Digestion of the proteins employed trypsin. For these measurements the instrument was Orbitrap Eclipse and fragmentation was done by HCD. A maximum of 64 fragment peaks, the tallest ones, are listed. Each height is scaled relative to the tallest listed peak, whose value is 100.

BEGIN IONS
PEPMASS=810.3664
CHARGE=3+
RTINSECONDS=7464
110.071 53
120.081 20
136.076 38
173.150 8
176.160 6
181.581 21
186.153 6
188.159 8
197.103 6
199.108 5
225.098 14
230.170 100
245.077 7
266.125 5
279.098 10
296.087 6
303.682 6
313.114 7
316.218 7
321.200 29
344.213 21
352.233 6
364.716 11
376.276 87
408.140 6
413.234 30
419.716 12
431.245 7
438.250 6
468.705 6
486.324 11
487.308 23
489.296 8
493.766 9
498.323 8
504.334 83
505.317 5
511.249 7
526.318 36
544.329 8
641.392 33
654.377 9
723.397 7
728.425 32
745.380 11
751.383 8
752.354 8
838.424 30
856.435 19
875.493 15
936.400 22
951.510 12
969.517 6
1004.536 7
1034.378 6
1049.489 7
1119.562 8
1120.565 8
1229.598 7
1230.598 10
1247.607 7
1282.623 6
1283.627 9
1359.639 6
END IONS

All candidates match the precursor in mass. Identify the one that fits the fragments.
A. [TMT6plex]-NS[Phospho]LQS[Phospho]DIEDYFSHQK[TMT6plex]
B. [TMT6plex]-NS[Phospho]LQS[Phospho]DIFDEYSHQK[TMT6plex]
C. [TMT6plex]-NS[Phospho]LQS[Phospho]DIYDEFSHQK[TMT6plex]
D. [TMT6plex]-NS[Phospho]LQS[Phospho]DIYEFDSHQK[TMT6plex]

C: [TMT6plex]-NS[Phospho]LQS[Phospho]DIYDEFSHQK[TMT6plex].

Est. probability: 0.98
What each peak is: 110.071 imm. H | 120.081 imm. F | 136.076 imm. Y | 197.103 int(SH-CO) | 225.098 int(SH) | 230.170 cleaved tag | 245.077 int(DE) | 266.125 int(HQ) | 279.098 int(YD) | 316.218 a1 | 321.200 y3^2+ | 344.213 b1 | 364.716 y4^2+ | 376.276 y1 | 408.140 int(YDE) | 413.234 b2-H3PO4 | 438.250 y5^2+ | 486.324 y2-H2O | 487.308 y2-NH3 | 493.766 y6-H2O^2+ | 504.334 y2 | 526.318 b3-H3PO4 | 641.392 y3 | 654.377 b4-H3PO4 | 728.425 y4 | 752.354 b4 | 875.493 y5 | 936.400 b6-H3PO4 | 1004.536 y6 | 1034.378 b6 | 1049.489 b7-H3PO4 | 1119.562 y7 | 1120.565 y7 isotope | 1282.623 y8 | 1283.627 y8 isotope